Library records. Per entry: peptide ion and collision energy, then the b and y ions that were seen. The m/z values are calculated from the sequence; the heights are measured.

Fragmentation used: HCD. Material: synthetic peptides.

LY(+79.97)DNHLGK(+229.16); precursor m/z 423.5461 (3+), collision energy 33
342.224,110 [y4^2]
357.121,90 [b2]
362.129,100 [b5^2]
376.276,90 [y1]
399.245,60 [y5^2]
433.297,999 [y2]
456.759,50 [y6^2]
472.148,70 [b3]
546.381,310 [y3]
578.273,300 [y7^2]
586.191,50 [b4]
683.440,10 [y4]
723.250,80 [b5]

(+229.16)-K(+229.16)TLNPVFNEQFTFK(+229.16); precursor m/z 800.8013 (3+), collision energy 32
294.218,10 [b1^2]
344.742,40 [b2^2]
376.276,270 [y1]
401.284,100 [b3^2]
458.305,819 [b4^2]
506.831,450 [b5^2]
523.344,300 [y2]
556.366,999 [b6^2]
587.428,40 [b1]
624.392,470 [y3]
629.900,420 [b7^2]
686.921,330 [b8^2]
688.476,30 [b2]
743.401,60 [y10^2]
751.443,430 [b9^2]
771.460,450 [y4]
815.472,290 [b10^2]
889.006,90 [b11^2]
899.519,210 [y5]
915.603,290 [b4]
939.530,40 [b12^2]
1012.656,20 [b5]
1028.561,120 [y6]
1111.724,110 [b6]
1142.604,190 [y7]
1258.792,50 [b7]
1289.673,220 [y8]
1372.835,30 [b8]
1388.741,20 [y9]
1485.794,40 [y10]
1501.878,30 [b9]
1599.837,10 [y11]

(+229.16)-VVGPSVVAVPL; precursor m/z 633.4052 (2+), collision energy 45
132.102,20 [y1]
229.155,999 [y2]
329.239,480 [b1]
428.307,400 [b2]
485.328,340 [b3]
582.381,20 [b4]
669.413,609 [b5]
768.482,659 [b6]
867.550,190 [b7]
938.587,70 [b8]

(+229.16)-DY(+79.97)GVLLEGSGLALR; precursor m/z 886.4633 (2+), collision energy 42
175.119,999 [y1]
288.203,150 [y2]
345.197,719 [b1]
359.240,160 [y3]
472.324,80 [y4]
529.346,120 [y5]
588.227,160 [b2]
616.378,80 [y6]
645.248,340 [b3]
673.399,529 [y7]
744.317,589 [b4]
802.442,170 [y8]
857.401,599 [b5]
915.526,160 [y9]
970.485,170 [b6]
1028.610,170 [y10]
1099.527,100 [b7]
1127.678,40 [y11]
1156.549,30 [b8]
1184.700,90 [y12]
1300.602,40 [b10]
1413.686,20 [b11]
1427.729,70 [y13]
1484.724,10 [b12]
1597.808,40 [b13]

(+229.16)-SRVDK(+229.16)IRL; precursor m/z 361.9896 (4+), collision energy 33
132.102,75 [y1]
237.155,320 [b2^2]
286.690,19 [b3^2]
288.203,132 [y2]
317.202,132 [b1]
344.203,999 [b4^2]
348.890,302 [b5^3]
379.776,377 [y4^2]
386.585,339 [b6^3]
401.287,113 [y3]
437.290,528 [y5^2]
486.824,189 [y6^2]
522.832,38 [b5^2]
579.374,57 [b6^2]
687.399,38 [b4]

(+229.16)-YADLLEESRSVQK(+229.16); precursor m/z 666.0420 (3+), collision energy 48
376.276,330 [y1]
393.234,260 [b1]
423.772,10 [y5^2]
464.271,130 [b2]
467.288,100 [y6^2]
504.334,230 [y2]
531.809,30 [y7^2]
579.298,999 [b3]
603.403,90 [y3]
690.435,120 [y4]
692.382,350 [b4]
709.414,50 [y10^2]
805.466,130 [b5]
934.508,70 [b6]
1063.551,20 [b7]

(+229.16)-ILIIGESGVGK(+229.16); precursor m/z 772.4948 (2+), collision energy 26
343.254,679 [b1]
376.276,120 [y1]
433.297,370 [y2]
456.338,639 [b2]
532.366,60 [y3]
569.422,879 [b3]
589.387,210 [y4]
676.419,370 [y5]
682.506,809 [b4]
739.528,180 [b5]
805.462,200 [y6]
862.483,999 [y7]
868.570,330 [b6]
955.603,160 [b7]
975.567,809 [y8]
1012.624,70 [b8]
1088.651,390 [y9]
1111.692,170 [b9]
1168.714,50 [b10]
1201.735,470 [y10]

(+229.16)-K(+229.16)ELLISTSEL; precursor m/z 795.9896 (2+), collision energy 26
261.145,30 [y2]
348.177,50 [y3]
449.224,20 [y4]
528.365,569 [b5^2]
536.256,40 [y5]
571.881,290 [b6^2]
587.428,30 [b1]
622.405,340 [b7^2]
649.340,20 [y6]
665.921,370 [b8^2]
730.442,999 [b9^2]
829.555,60 [b3]
942.639,110 [b4]
1055.723,140 [b5]
1142.755,50 [b6]
1243.803,20 [b7]
1330.835,20 [b8]

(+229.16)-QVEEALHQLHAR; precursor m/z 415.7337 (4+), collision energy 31
175.119,120 [y1]
192.111,20 [y3^2]
246.156,110 [y2]
254.477,20 [y6^3]
292.172,10 [y7^3]
358.229,999 [b1]
381.212,619 [y6^2]
383.215,190 [y3]
437.754,130 [y7^2]
457.297,589 [b2]
473.272,110 [y8^2]
496.299,290 [y4]
537.794,130 [y9^2]
586.340,230 [b3]
602.315,60 [y10^2]
624.358,500 [y5]
715.382,90 [b4]
761.417,240 [y6]
786.419,30 [b5]
874.501,20 [y7]

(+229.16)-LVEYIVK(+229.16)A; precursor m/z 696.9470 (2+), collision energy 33
343.254,999 [b1]
442.323,579 [b2]
447.313,450 [y2]
546.381,410 [y3]
571.365,539 [b3]
652.423,709 [b7^2]
659.465,250 [y4]
734.429,270 [b4]
822.529,240 [y5]
847.513,210 [b5]
946.581,140 [b6]
951.571,240 [y6]
1050.640,270 [y7]

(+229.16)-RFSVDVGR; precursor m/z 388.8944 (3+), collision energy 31
175.119,180 [y1]
193.639,130 [b1^2]
232.140,130 [y2]
267.173,50 [b2^2]
310.690,60 [b3^2]
331.209,629 [y3]
360.224,30 [b4^2]
386.271,20 [b1]
417.737,999 [b5^2]
446.236,519 [y4]
467.271,90 [b6^2]
495.782,160 [b7^2]
545.304,100 [y5]
632.336,80 [y6]
779.405,70 [y7]
834.467,30 [b5]